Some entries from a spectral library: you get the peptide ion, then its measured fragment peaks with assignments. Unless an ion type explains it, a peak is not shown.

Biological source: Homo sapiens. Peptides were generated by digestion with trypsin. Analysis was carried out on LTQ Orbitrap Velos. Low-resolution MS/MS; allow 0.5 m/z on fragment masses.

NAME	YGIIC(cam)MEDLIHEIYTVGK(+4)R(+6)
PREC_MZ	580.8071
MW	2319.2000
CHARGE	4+
m/z, norm. int., annotation
220.99, 4, b(2)
334.14, 7, b(3)
370.24, 2, y(3)
419.23, 3, a(4)
469.40, 2, y(4)
552.30, 3, y(5)-H2O
613.54, 5, y(10)²⁺
619.59, 12, y(15)-H2O³⁺ or y(15)-NH3³⁺
625.44, 64, y(15)³⁺
663.14, 100, y(16)³⁺
700.83, 18, y(17)³⁺
719.85, 25, y(18)³⁺
738.33, 2, b(6)
792.05, 11, y(13)²⁺
857.54, 21, y(14)²⁺
937.26, 10, y(15)²⁺
Match confidence: 99%

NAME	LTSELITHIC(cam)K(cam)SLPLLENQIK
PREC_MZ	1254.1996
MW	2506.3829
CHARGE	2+
m/z, norm. int., annotation
631.34, 14, y(5)
744.41, 14, y(6)
875.71, 11, y(14)²⁺
877.48, 14, b(8)-H2O
895.46, 24, b(8)
896.46, 14, b(8) 13C
926.21, 24, y(15)²⁺
937.55, 17, y(8)-NH3
938.60, 10, y(8)-NH3 13C
954.53, 100, y(8)
955.53, 58, y(8) 13C
1008.56, 37, b(9)
1009.56, 26, b(9) 13C
1067.62, 22, y(9)
1068.71, 17, y(9) 13C
1124.88, 41, b(19)²⁺
1154.65, 26, y(10)
1155.66, 22, y(10) 13C
1181.43, 37, b(20)²⁺
1339.76, 13, y(11)
1353.68, 23, b(11)
1423.73, 13, b(12)-NH3
1440.69, 13, b(12)
1441.71, 13, b(12) 13C
1482.77, 10, y(12)-NH3
1483.78, 10, y(12)-NH3 13C
1499.77, 43, y(12)
1535.77, 39, b(13)-H2O
1536.77, 55, b(13)-NH3
1537.76, 23, b(13)-NH3 13C
1553.76, 47, b(13)
1612.83, 23, y(13)
1749.89, 18, y(14)
1763.88, 11, b(15)
1850.97, 16, y(15)
1876.95, 12, b(16)
Match confidence: 90%

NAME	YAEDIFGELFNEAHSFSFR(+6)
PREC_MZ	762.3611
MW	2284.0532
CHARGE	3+
m/z, norm. int., annotation
415.09, 3, y(3)
429.31, 4, y(7)²⁺
479.15, 4, b(4)
574.34, 9, b(5)-H2O
592.31, 15, b(5)
649.19, 24, y(5)
681.32, 14, y(11)²⁺
739.44, 20, b(6)
847.47, 100, y(14)²⁺
903.85, 17, y(15)²⁺
925.57, 9, b(8)
961.44, 32, y(16)²⁺
1017.08, 9, y(17)-H2O²⁺
1026.00, 84, y(17)²⁺
1061.58, 13, y(18)²⁺
1185.48, 3, b(10)
Match confidence: 99%

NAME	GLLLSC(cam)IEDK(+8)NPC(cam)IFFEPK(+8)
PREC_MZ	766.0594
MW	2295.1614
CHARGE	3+
m/z, norm. int., annotation
252.06, 8, y(2)
284.16, 6, b(3)
363.20, 7, y(3)-H2O
381.15, 5, y(3)
397.19, 5, b(4)
523.39, 100, y(8)²⁺
528.26, 12, y(4)
626.42, 27, b(11)²⁺ or b(6)-H2O
675.05, 65, b(12)²⁺
755.12, 44, b(13)²⁺
811.58, 42, b(14)²⁺
949.49, 21, b(16)-H2O²⁺
950.59, 52, y(15)²⁺
958.67, 27, b(16)²⁺
1023.15, 33, b(17)²⁺
1045.41, 40, y(8)
1046.48, 32, y(8) 13C
1137.47, 9, b(10)
1138.48, 5, b(10) 13C
1141.44, 7, y(9)-H2O
1142.41, 5, y(9)-H2O 13C
1251.48, 21, b(11)
Match confidence: 99%

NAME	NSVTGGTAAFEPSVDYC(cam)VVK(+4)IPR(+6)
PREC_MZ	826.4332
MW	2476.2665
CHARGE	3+
m/z, norm. int., annotation
301.08, 4, b(3)
402.16, 3, b(4)
622.36, 3, y(5)
670.26, 3, b(8)-H2O
759.33, 13, b(9)
786.51, 9, y(13)²⁺
859.75, 15, y(14)²⁺
895.22, 18, y(15)²⁺
930.75, 15, y(16)²⁺
981.61, 8, y(17)²⁺
1009.79, 10, y(18)²⁺
1038.62, 42, y(19)²⁺
1080.07, 20, y(20)-H2O²⁺
1089.07, 100, y(20)²⁺
Match confidence: 99%